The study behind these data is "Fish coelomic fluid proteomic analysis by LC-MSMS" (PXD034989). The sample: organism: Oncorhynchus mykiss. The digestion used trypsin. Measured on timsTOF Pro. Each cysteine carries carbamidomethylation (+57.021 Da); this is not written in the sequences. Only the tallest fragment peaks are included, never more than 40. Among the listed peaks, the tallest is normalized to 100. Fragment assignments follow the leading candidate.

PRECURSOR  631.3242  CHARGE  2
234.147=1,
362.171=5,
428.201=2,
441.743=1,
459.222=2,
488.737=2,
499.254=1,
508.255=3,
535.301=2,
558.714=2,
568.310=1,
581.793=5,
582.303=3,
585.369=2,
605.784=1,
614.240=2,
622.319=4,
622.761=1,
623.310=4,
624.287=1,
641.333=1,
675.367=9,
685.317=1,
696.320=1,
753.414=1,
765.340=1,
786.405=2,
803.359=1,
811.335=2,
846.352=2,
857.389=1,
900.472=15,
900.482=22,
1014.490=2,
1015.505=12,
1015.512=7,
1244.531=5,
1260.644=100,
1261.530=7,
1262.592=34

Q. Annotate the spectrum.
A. y8 (900.48), y9 (1015.51), y6 (675.37), y10 2+ (581.79), b3 (362.17), parent-H2O 2+ (622.32), y9 2+ (508.26), y7-NH3 (786.41), b4 (459.22), y2 (234.15), y9-H2O 2+ (499.25), y8-H2O 2+ (441.74), b7 (803.36)

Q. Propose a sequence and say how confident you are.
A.
- VFDPQTDKPSK | firm

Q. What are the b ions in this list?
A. b3, b4 and b7.

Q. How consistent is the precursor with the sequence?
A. m/z calculated: 631.3248. Resulting error: -0.9 ppm.

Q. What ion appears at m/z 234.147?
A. m/z 234.147 is labelled y2, which refers to the last 2 residues (SK), charge 1+.